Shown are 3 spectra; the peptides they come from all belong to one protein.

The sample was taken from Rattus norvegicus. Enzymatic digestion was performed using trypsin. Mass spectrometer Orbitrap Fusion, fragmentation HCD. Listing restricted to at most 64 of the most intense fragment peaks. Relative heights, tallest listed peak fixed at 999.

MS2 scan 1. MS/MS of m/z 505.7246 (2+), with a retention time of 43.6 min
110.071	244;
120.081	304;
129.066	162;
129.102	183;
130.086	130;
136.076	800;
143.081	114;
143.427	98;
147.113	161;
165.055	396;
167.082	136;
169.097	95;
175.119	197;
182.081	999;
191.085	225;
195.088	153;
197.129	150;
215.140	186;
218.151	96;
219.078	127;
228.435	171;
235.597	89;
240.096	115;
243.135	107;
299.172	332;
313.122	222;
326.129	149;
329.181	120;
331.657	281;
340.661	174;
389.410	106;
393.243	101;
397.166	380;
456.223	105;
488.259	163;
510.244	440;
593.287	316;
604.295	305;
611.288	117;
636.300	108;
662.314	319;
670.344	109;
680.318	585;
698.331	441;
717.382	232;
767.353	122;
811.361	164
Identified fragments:
| m/z | ion |
|---|---|
| 182.081 | y1 |
| 313.122 | y2 |
| 195.088 | b2 |
| 326.129 | b3 |
| 397.166 | b4 |
| 510.244 | b5 |
| 698.331 | b7 |
| 593.287 | b6-H2O |
| 680.318 | b7-H2O |
| 340.661 | b7-H2O^2 |
| 811.361 | b8-H2O |
| 191.085 | int SM-CO |
| 197.129 | int LT-H2O |
| 215.140 | int LT |
| 219.078 | int SM |
| 110.071 | imm H |
| 136.076 | imm Y |
First choice: HGMALTSMY, 99%

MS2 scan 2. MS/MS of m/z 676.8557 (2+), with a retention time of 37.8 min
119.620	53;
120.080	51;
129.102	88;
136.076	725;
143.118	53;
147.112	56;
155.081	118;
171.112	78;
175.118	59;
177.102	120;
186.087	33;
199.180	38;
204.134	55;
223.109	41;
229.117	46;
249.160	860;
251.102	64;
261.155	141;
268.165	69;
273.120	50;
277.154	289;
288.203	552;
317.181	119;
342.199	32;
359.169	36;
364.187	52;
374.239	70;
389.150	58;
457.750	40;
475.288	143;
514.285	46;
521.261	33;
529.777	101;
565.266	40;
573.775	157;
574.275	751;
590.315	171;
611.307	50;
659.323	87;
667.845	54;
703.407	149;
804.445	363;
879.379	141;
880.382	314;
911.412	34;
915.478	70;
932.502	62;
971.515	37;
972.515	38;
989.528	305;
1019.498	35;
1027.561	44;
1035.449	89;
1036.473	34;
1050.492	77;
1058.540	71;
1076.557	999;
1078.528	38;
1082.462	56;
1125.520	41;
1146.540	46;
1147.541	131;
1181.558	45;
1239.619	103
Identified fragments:
| m/z | ion |
|---|---|
| 147.112 | y1 |
| 204.134 | y2 |
| 261.155 | y3 |
| 374.239 | y4 |
| 475.288 | y5 |
| 590.315 | y6 |
| 804.445 | y8 |
| 932.502 | y9 |
| 989.528 | y10 |
| 1076.557 | y11 |
| 1239.619 | y12 |
| 277.154 | b2 |
| 364.187 | b3 |
| 129.102 | y1-H2O |
| 915.478 | y9-NH3 |
| 457.750 | y9-H2O^2 |
| 971.515 | y10-H2O |
| 1058.540 | y11-H2O |
| 529.777 | y11-H2O^2 |
| 611.307 | y12-H2O^2 |
| 249.160 | a2 |
| 667.845 | parent-H2O^2 |
| 143.118 | int LG-CO |
| 171.112 | int LG |
| 186.087 | int GQ |
| 223.109 | int YS-CO |
| 229.117 | int LD |
| 251.102 | int YS |
| 273.120 | int SGQ |
| 136.076 | imm Y |
| 972.515 | y10-H2O iso1 |
First choice: LYSGQTLDTLGGK, 99%

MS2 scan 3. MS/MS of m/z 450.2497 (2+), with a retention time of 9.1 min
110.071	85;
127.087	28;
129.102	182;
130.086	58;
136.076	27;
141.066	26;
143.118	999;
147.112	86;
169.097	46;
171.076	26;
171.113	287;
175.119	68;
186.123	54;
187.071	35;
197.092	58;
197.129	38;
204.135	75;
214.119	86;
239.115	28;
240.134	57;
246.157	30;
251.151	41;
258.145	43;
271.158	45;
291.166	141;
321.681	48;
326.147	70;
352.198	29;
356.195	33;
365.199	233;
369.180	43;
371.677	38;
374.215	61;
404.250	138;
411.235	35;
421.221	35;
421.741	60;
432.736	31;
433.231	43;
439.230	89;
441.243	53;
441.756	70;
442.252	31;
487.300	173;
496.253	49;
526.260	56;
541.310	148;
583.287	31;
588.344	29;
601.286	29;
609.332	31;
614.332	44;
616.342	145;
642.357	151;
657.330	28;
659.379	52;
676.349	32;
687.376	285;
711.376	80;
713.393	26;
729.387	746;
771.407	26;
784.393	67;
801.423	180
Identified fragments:
| m/z | ion |
|---|---|
| 147.112 | y1 |
| 204.135 | y2 |
| 291.166 | y3 |
| 404.250 | y4 |
| 541.310 | y5 |
| 271.158 | y5^2 |
| 642.357 | y6 |
| 321.681 | y6^2 |
| 729.387 | y7 |
| 365.199 | y7^2 |
| 421.741 | y8^2 |
| 171.113 | b2 |
| 258.145 | b3 |
| 496.253 | b5 |
| 609.332 | b6 |
| 129.102 | y1-H2O |
| 130.086 | y1-NH3 |
| 186.123 | y2-H2O |
| 711.376 | y7-H2O |
| 356.195 | y7-H2O^2 |
| 240.134 | b3-H2O |
| 143.118 | a2 |
| 441.243 | parent-H2O^2 |
| 239.115 | int TH |
| 251.151 | int HL |
| 326.147 | int STH |
| 352.198 | int THL |
| 439.230 | int LSTH |
| 110.071 | imm H |
First choice: GLSTHLSGK, 99%

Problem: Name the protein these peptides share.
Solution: Transforming growth factor-beta-induced protein ig-h3 (Tgfbi, D4A8G5).

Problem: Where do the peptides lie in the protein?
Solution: HGMALTSMY (187-195), GLSTHLSGK (399-407), LYSGQTLDTLGGK (449-461).

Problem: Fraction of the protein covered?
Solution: 5% of the protein: 31 of 685 residues.